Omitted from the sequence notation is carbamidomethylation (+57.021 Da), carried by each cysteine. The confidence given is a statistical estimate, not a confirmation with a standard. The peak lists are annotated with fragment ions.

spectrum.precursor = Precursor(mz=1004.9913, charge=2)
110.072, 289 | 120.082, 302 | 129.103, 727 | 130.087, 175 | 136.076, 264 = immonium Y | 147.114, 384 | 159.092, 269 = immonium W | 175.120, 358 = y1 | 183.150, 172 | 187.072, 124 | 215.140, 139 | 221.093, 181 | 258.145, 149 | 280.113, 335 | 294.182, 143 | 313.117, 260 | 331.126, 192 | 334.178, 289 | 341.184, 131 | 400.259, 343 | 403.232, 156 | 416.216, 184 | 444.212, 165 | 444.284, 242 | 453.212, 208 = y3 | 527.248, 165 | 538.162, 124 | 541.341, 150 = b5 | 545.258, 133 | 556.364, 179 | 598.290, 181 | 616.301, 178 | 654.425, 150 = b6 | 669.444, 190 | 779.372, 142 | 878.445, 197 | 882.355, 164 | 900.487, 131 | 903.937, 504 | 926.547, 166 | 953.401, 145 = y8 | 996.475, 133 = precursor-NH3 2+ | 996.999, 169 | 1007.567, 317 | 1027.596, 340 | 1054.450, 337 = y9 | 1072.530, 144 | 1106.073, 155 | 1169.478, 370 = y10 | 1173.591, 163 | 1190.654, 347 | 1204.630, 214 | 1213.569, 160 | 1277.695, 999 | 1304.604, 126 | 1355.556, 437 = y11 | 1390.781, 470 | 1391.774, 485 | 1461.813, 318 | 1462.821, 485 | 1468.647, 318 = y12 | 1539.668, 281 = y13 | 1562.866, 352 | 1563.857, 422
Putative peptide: KVELALWDTAGQEDYDR - 99%
PTMs: none | Chemical formula: C88H133N23O31 | Calculated monoisotopic mass: 2007.9538 Da | Precursor error: +7.1 ppm | Intensity explained: 21% | Cleavages seen: 8 of 16 | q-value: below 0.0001 | Order taken from the database: K1-L4, A10-D14, Y15-D16

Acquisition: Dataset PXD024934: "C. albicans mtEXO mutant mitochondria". The sample was sourced from Candida albicans. Conditions of this sample: material: isolated mitochondria; extract: FASP trypsin digest. The sample was digested using trypsin. Mass spectrometer LTQ Orbitrap Elite, fragmentation HCD.